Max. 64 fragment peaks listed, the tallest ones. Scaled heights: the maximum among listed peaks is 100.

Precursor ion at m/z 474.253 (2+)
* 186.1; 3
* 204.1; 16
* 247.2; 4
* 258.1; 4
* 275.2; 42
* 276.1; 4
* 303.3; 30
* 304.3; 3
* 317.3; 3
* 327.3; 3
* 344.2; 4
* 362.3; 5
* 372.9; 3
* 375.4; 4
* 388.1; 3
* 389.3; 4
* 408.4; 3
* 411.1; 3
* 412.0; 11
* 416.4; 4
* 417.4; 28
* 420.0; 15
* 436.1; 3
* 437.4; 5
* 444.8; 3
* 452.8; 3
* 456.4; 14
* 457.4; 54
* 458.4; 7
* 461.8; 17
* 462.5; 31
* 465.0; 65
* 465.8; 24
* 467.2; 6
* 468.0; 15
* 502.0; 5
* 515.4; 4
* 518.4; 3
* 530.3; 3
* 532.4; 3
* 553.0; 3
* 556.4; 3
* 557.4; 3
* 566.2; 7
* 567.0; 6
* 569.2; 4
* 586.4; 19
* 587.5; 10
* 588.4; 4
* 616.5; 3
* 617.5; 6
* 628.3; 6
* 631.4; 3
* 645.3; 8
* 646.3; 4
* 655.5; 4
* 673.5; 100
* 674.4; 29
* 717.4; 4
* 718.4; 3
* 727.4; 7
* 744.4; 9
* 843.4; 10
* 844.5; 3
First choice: NC(+57.02)SLGIVGK, probability 0.99
Mods: carbamidomethylation on C2; Formula: C39H70N12O13S; Calculated mass: 946.4906 Da; Share of listed intensity explained: 57%; Cleavages seen: 6 of 8; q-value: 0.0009; Measured neutral mass: 946.491 Da
Assignments:
y_2 +GK 204.1
y_3 +V 303.3
y_6 +LGI 586.4
y_7 +S 673.5
y_8 2+ +C(+57.02) 417.4
b_2 +NC(+57.02) 275.2
b_3 +S 362.3
b_5 +LG 532.4
b_6 +I 645.3
b_7 +V 744.4
y_2-H2O 186.1
y_5-NH3 456.4
y_7-H2O 655.5
b_2-NH3 258.1
b_3-H2O 344.2
b_6-NH3 628.3
b_7-NH3 727.4
a_2 247.2
precursor-H2O 2+ 465.0
y_6 M+1 587.5
b_6 M+1 646.3
y_7 M+1 674.4

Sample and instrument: Species: Magallana gigas. Sample conditions: material: gill mitochondria; extract: phosphoprotein-enriched mitochondrial proteins. For digestion, trypsin was used. Fragmentation = CID. Expect fragment mass errors of up to 0.5 m/z.